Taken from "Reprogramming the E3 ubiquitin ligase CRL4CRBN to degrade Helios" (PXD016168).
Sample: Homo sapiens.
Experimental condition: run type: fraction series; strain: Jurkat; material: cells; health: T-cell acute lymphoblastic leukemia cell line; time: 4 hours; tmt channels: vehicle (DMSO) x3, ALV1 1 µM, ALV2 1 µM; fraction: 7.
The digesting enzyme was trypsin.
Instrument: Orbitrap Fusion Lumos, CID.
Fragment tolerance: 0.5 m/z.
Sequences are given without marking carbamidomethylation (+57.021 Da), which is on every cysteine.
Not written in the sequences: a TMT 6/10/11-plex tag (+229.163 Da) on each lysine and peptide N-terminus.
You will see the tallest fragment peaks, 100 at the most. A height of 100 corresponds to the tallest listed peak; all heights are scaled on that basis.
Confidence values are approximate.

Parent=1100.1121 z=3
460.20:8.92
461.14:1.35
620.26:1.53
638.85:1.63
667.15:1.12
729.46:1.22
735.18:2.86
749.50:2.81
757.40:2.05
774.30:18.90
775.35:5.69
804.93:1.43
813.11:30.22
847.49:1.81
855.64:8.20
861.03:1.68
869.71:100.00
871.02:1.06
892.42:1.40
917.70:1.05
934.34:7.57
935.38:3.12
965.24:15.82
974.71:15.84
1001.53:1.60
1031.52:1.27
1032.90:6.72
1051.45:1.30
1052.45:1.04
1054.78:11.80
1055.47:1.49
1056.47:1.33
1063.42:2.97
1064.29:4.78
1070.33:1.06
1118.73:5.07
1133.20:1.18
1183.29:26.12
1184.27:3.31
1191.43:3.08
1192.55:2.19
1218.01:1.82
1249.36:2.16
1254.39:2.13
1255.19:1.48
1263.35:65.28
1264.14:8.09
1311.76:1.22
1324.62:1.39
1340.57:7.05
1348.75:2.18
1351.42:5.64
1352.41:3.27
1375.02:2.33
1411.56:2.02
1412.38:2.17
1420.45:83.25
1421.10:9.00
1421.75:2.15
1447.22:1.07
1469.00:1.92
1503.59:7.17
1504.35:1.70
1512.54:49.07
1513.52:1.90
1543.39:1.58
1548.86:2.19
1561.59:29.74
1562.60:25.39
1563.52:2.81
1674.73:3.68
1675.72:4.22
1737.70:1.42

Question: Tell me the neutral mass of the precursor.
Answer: Result 3297.314 Da; calc: (m/z − 1.00728) × 3.

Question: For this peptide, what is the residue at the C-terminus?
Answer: C (cysteine).

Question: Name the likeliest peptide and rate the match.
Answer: CNVCECHSGYQLPLCQECPGCPSPC
Certainty: 99%

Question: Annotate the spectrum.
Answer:
y4+: 460.20
y4+ M+1: 461.14
y7+: 774.30
y7+ M+1: 775.35
b11++: 813.11
b12++: 869.71
b5+: 892.42
y8+: 934.34
y8+ M+1: 935.38
b14++: 974.71
b15++: 1054.78
y9+: 1063.42
b16++: 1118.73
b17++: 1183.29
y10+: 1191.43
y10+ M+1: 1192.55
b18++: 1263.35
y22++: 1348.75
y11+: 1351.42
y11+ M+1: 1352.41
b21++: 1420.45
b23++: 1512.54
y13+: 1561.59
y13+ M+1: 1562.60
y14+: 1674.73
y14+ M+1: 1675.72
b12+: 1737.70

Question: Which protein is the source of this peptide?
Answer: Integrin beta-2 (ITGB2, P05107), residues 598 to 622.

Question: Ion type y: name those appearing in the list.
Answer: y4, y7, y8, y9, y10, y11, y13, y14 and y22.

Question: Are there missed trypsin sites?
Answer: Zero missed sites.